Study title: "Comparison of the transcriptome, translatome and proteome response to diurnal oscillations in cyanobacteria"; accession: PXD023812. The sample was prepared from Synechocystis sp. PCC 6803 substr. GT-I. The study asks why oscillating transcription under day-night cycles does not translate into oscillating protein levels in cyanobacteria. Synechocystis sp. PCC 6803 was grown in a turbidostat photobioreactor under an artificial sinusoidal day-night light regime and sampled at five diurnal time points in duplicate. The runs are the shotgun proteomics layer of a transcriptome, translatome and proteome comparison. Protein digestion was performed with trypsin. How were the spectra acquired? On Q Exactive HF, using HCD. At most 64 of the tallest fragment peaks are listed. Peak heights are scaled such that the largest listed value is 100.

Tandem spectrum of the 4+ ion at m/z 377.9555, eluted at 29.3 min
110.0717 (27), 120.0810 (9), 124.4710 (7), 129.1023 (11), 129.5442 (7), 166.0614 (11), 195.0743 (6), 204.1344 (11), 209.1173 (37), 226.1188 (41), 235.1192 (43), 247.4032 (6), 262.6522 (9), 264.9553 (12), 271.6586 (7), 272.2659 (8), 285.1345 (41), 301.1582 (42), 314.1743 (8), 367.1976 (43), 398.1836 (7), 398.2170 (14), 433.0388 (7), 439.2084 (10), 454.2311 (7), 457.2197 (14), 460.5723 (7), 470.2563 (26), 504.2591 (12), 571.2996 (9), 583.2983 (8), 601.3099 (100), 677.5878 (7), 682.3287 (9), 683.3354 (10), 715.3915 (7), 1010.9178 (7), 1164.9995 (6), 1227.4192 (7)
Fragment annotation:
y2+ 204.13
y3+ 367.20
y4+ 504.26
y5+ 601.31
y5++ 301.16
y8++ 470.26
b3+ 398.22
y1-H2O+ 129.10
int. PQ 226.12
int. PH 235.12
int. FH 285.13
int. PHY 398.18
int. FHTA 457.22
imm. H 110.07
imm. F 120.08
Candidates, best first:
#1 IFHTAPQIPHYGK [99%]
Modified residues: none | Monoisotopic mass: 1507.7936 Da | Mass error: -0.5 ppm | Share of listed intensity explained: 67% | Taxon: Synechocystis sp. | Measured neutral mass: 1507.793 Da | Stretches of unproven order: I1-H3, T4-A5, P6-I8, G12-K13